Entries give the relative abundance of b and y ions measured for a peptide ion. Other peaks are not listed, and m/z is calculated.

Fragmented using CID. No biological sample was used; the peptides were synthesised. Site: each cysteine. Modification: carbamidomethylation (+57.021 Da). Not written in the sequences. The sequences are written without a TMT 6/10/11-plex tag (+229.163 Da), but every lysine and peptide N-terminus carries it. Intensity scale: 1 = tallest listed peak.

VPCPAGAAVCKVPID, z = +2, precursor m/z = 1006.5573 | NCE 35
    329.2386|0.100 b1
    344.1816|0.020 y3
    426.2914|0.010 b2
    443.2500|0.010 y4
    586.3220|0.040 b3
    713.8999|0.050 y12(2+)
    754.4119|0.030 b5
    785.4359|0.360 b11(2+)
    800.5079|0.030 y5
    811.4333|0.020 b6
    834.9702|1.000 b12(2+)
    842.4417|0.190 y14(2+)
    882.4705|0.040 b7
    883.4965|0.030 b13(2+)
    940.0385|0.350 b14(2+)
    953.5076|0.040 b8
    960.5386|0.100 y6
    1052.5760|0.040 b9
    1059.6069|0.040 y7
    1130.6440|0.070 y8
    1201.6812|0.020 y9
    1212.6067|0.010 b10
    1258.7026|0.050 y10
    1426.7926|0.090 y12
    1569.8645|0.010 b11
    1668.9330|0.020 b12
    1683.8760|0.240 y14

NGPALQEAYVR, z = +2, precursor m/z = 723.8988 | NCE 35
    274.1874|0.030 y2
    344.2131|0.400 b1
    401.2346|0.260 b2
    437.2507|0.070 y3
    498.2874|0.040 b3
    508.2878|1.000 y4
    523.7851|0.020 y9(2+)
    552.2958|0.050 y10(2+)
    569.3245|0.340 b4
    637.3304|0.130 y5
    682.4086|0.400 b5
    765.3890|0.200 y6
    810.4671|0.260 b6
    878.4730|0.160 y7
    939.5097|0.720 b7
    949.5101|0.050 y8
    1010.5468|0.420 b8
    1046.5629|0.440 y9
    1103.5844|0.630 y10
    1173.6101|0.270 b9
    1272.6786|0.360 b10

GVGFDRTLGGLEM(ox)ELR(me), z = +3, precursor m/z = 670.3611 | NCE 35
    189.1346|0.010 y1
    287.1917|0.020 b1
    302.2187|0.570 y2
    386.2601|0.030 b2
    431.2613|0.140 y3
    443.2816|0.020 b3
    467.7368|0.020 y8(2+)
    481.7665|0.030 b7(2+)
    524.2788|0.080 y9(2+)
    538.3085|0.040 b8(2+)
    566.8193|0.030 b9(2+)
    578.2966|0.070 y4
    590.3500|0.040 b4
    595.3300|0.050 b10(2+)
    651.8720|0.180 b11(2+)
    652.8532|0.210 y11(2+)
    705.3769|0.320 b5
    707.3392|0.060 y5
    716.3933|0.370 b12(2+)
    789.9110|0.080 b13(2+)
    812.4116|0.030 y14(2+)
    820.4233|0.020 y6
    854.4323|1.000 b14(2+)
    861.4780|0.020 b6
    877.4448|0.020 y7
    910.9744|0.240 b15(2+)
    934.4662|0.060 y8
    1047.5503|0.020 y9
    1148.5980|0.020 y10

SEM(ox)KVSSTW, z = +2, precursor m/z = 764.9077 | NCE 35
    306.1448|0.040 y2
    317.2022|0.080 b1
    446.2448|0.310 b2
    475.7727|0.130 b4(2+)
    525.3069|0.370 b5(2+)
    568.8229|0.270 b6(2+)
    579.2773|0.010 y5
    593.2802|0.040 b3
    606.8102|0.020 y8(2+)
    612.3389|0.470 b7(2+)
    662.8628|1.000 b8(2+)
    936.5352|0.120 y6
    950.5381|0.040 b4
    1049.6066|0.060 b5
    1083.5706|0.190 y7
    1136.6385|0.030 b6
    1212.6132|0.060 y8
    1223.6707|0.020 b7

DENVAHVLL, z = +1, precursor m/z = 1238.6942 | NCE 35
    474.2397|0.030 b2
    588.2827|0.130 b3
    687.3511|0.240 b4
    758.3882|0.420 b5
    765.4617|0.020 y7
    894.5043|0.060 y8
    895.4471|0.900 b6
    994.5155|1.000 b7
    1107.5996|0.630 b8

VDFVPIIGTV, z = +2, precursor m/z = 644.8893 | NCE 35
    219.1339|0.043 y2
    276.1554|0.116 y3
    329.2386|0.029 b1
    389.2395|0.246 y4
    444.2656|0.029 b2
    591.3340|0.043 b3
    599.3763|0.522 y6
    690.4024|0.826 b4
    698.4447|0.014 y7
    900.5392|1.000 b6
    1013.6233|0.725 b7
    1070.6448|0.130 b8

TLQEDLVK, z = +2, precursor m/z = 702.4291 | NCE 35
    331.2179|0.160 b1
    376.2757|0.540 y1
    416.7525|0.040 y5(2+)
    444.3019|0.180 b2
    475.3441|0.210 y2
    572.3605|0.240 b3
    588.4282|1.000 y3
    816.4301|0.920 b5
    832.4977|0.170 y5
    929.5141|0.190 b6
    960.5563|0.190 y6
    1028.5825|0.330 b7
    1073.6404|0.150 y7

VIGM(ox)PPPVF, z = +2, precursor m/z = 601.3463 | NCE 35
    329.2386|0.010 b1
    442.3227|0.030 b2
    459.2602|0.040 y4
    556.3130|0.700 y5
    646.3796|1.000 b4
    743.4323|0.050 b5
    760.3698|0.020 y7
    1036.6062|0.020 b8

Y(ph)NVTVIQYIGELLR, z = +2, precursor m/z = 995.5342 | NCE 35
    288.2030|0.020 y2
    401.2871|0.200 y3
    432.2529|0.030 y7(2+)
    473.1999|0.530 b1
    496.2822|0.030 y8(2+)
    530.3297|0.050 y4
    587.2428|0.920 b2
    602.3585|0.090 y10(2+)
    652.8823|0.070 y11(2+)
    686.3112|0.680 b3
    700.4352|0.290 y6
    759.4379|0.120 y13(2+)
    787.3589|0.120 b4
    863.4985|0.470 y7
    886.4273|0.690 b5
    999.5114|0.150 b6
    1104.6411|1.000 y9
    1127.5699|0.470 b7
    1203.7096|0.380 y10
    1290.6333|0.250 b8
    1304.7573|0.620 y11
    1403.8257|0.430 y12
    1460.7388|0.070 b10
    1517.8687|0.180 y13
    1589.7814|0.170 b11
    1702.8655|0.050 b12
    1815.9495|0.190 b13

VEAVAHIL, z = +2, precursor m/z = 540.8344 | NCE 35
    245.1860|0.010 y2
    382.2449|0.020 y3
    418.7450|1.000 b6(2+)
    453.2820|0.020 y4
    475.2870|0.630 b7(2+)
    628.3867|0.050 b4
    699.4238|0.280 b5
    836.4828|0.070 b6

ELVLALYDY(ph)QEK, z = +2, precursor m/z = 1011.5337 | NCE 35
    359.2128|0.350 b1
    376.2757|0.330 y1
    472.2969|0.590 b2
    505.3183|0.090 y2
    571.3653|0.870 b3
    577.7521|0.020 y6(2+)
    633.3769|0.110 y3
    634.2941|0.030 y7(2+)
    669.8126|0.020 y8(2+)
    684.4493|0.880 b4
    755.4865|1.000 b5
    775.8889|0.050 y10(2+)
    832.4309|0.080 y11(2+)
    868.5705|0.830 b6
    876.4066|0.860 y4
    991.4335|0.660 y5
    1031.6338|0.210 b7
    1146.6608|0.660 b8
    1154.4968|0.990 y6
    1267.5809|0.690 y7
    1338.6180|0.680 y8
    1389.6904|0.070 b9
    1451.7020|0.580 y9
    1517.7490|0.060 b10
    1550.7705|0.190 y10
    1646.7916|0.180 b11
    1663.8546|0.160 y11

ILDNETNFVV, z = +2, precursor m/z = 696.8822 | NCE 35
    343.2543|0.333 b1
    579.3137|0.167 y5
    685.4082|0.167 b4
    814.4508|0.167 b5
    1029.5414|0.500 b7
    1176.6099|1.000 b8

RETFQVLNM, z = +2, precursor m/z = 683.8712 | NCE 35
    264.1013|0.030 y2
    377.1853|0.020 y3
    382.2186|0.020 b4(2+)
    386.2713|0.020 b1
    446.2479|0.180 b5(2+)
    495.7821|0.240 b6(2+)
    515.3139|0.020 b2
    552.3242|0.380 b7(2+)
    609.3456|1.000 b8(2+)
    616.3616|0.020 b3
    763.4300|0.020 b4
    891.4886|0.070 b5
    990.5570|0.110 b6
    1103.6411|0.110 b7